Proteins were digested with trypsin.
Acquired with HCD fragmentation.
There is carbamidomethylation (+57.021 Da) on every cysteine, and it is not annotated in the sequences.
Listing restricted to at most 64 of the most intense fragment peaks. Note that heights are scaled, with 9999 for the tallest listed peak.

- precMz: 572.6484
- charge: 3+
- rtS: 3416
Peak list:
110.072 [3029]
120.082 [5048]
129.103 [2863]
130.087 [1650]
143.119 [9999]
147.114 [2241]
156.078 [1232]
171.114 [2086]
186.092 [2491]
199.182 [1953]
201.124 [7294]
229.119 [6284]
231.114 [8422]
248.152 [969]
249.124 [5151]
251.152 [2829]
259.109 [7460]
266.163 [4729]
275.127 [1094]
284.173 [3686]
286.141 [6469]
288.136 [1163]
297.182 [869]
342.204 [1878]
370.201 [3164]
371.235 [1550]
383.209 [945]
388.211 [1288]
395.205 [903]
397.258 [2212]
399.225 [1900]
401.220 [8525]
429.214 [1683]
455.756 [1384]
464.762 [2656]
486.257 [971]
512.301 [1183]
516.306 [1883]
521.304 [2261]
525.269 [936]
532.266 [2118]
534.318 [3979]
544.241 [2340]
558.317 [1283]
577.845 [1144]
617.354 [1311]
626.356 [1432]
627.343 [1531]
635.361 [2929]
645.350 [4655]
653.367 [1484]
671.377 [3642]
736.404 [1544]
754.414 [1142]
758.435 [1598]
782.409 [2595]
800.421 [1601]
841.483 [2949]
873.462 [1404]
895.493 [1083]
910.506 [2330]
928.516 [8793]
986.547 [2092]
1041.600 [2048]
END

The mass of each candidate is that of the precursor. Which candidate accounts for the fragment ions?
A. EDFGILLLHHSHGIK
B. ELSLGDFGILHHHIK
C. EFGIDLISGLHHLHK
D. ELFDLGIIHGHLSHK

Answer C: EFGIDLISGLHHLHK. How many b and y ions does each candidate match? 6 for A, 4 for B, 12 for C and 6 for D.

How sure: high
Annotation: y1 147.114; y2 284.173; y3 397.258; y4 534.318; y5 671.377; y7 841.483; y8 928.516; y8++ 464.762; y9 1041.600; y9++ 521.304; y10++ 577.845; y11++ 635.361; y1-H2O 129.103; y1-NH3 130.087; y2-H2O 266.163; y4-H2O 516.306; y8-H2O 910.506; y8-H2O++ 455.756; y9-H2O++ 512.301; y11-H2O++ 626.356; b2-H2O 259.109; b4-H2O 429.214; b5-H2O 544.241; a2 249.124; GID internal 286.141; IDL internal 342.204; LHH internal 388.211; SGLH internal 395.205; GIDL internal 399.225; HHLH internal 525.269; imm. H 110.072; imm. F 120.082